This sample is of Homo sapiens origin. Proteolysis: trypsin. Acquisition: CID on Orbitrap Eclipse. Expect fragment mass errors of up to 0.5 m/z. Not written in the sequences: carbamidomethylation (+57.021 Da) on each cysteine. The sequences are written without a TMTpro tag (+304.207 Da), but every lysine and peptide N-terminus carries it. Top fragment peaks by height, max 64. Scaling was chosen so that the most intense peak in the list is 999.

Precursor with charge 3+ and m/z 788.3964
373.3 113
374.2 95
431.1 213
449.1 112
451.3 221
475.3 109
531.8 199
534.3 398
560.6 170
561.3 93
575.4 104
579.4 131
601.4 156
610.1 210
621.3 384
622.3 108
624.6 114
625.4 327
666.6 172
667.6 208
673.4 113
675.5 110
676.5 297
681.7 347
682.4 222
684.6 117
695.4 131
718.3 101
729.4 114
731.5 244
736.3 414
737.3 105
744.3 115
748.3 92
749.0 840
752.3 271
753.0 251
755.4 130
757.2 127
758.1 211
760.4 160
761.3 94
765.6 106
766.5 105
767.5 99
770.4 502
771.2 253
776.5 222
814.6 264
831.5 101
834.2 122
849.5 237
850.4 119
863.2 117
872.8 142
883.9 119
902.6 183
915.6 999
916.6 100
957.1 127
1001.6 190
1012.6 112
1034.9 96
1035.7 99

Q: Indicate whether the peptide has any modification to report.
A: No, none to report.

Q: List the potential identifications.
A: GLPTLEFSDSYLDSPDFR [0.99]

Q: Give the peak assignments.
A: 475.3 b2; 534.3 y4; 621.3 y5; 622.3 y5 13C; 673.4 b4; 676.5 b10^2+; 718.3 y6-18; 736.3 y6; 737.3 y6 13C; 749.0 b11-18^2+; 758.1 b11^2+; 814.6 b12^2+; 831.5 y7-18; 849.5 y7; 850.4 y7 13C; 915.6 b6 or b14^2+; 1001.6 y17^2+; 1012.6 y8

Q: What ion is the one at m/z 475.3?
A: Identity of m/z 475.3: b2 - the first 2 residues (GL), charge 1+.

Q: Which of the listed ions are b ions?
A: b2, b4, b10, b11 and b12.